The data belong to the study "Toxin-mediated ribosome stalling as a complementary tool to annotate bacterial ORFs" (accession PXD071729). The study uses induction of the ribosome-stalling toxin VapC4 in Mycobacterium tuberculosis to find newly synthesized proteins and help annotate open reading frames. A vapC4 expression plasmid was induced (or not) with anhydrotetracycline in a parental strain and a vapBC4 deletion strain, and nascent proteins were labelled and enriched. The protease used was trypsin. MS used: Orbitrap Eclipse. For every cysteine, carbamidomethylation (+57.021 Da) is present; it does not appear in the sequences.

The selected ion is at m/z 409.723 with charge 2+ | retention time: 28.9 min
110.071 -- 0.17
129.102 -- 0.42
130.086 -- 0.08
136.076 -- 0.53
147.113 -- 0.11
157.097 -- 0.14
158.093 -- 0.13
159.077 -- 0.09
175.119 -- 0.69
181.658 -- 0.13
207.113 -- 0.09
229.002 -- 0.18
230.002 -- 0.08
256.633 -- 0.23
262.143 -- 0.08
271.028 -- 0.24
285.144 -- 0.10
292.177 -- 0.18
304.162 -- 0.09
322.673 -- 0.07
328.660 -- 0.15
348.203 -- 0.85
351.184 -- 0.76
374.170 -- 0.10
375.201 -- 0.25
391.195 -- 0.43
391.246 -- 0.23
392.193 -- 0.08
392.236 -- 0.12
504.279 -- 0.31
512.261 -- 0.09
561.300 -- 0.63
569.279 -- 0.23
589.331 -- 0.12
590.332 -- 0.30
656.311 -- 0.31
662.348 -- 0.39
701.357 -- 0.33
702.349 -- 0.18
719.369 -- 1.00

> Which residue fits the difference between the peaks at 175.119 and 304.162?
It works out to 129.043, which fits glutamate (E) (residue mass 129.043).

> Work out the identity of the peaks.
719.37 y7, 351.18 y7-H2O++, 175.12 y1, 561.30 y5, 391.20 y3, 129.10 a2, 662.35 y6, 701.36 y7-H2O, 504.28 y4, 702.35 y7-NH3, 157.10 b2, 158.09 y1-NH3, 374.17 y3-NH3, 159.08 int. GT, 304.16 y2, 322.67 y6-H2O++

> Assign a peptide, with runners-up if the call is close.
VGTGLSER 99%

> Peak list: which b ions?
b2.

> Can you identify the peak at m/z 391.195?
m/z 391.195 represents y3, namely the last 3 residues (SER), charge 1+.